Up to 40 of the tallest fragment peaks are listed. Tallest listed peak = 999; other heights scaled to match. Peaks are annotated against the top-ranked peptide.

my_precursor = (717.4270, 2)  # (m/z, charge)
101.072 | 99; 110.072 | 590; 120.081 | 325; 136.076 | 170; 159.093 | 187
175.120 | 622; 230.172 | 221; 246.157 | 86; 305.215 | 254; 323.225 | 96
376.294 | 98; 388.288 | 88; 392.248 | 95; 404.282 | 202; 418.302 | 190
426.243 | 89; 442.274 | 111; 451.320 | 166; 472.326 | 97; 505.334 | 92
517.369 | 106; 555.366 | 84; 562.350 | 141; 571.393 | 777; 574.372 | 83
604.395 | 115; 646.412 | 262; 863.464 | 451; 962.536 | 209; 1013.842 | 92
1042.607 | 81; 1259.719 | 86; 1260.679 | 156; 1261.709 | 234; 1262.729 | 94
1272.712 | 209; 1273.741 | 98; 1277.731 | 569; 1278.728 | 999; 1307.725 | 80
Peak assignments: 571.393: y5, 175.120: y1, 863.464: b5, 305.215: intact tag, 962.536: b6, 159.093: imm W, 562.350: b3, 472.326: y4, 392.248: b1, 505.334: b2, 1259.719: b9, 246.157: y2, 1042.607: y9
ID: (+304.21)-SLGWDVLLAR
P(correct): 99%
Also possible: -
Elemental formula: C60[13C]7H109N15[15N]2O17; Precursor mass error: +2.2 ppm; Share of listed intensity explained: 36%; Observed mass: 1432.839 Da; Stretches of unproven order: W4-D5

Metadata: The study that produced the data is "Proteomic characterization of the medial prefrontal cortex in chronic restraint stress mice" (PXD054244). Sample organism: Mus musculus. Cleaved with trypsin. Instrument | Orbitrap Fusion Lumos.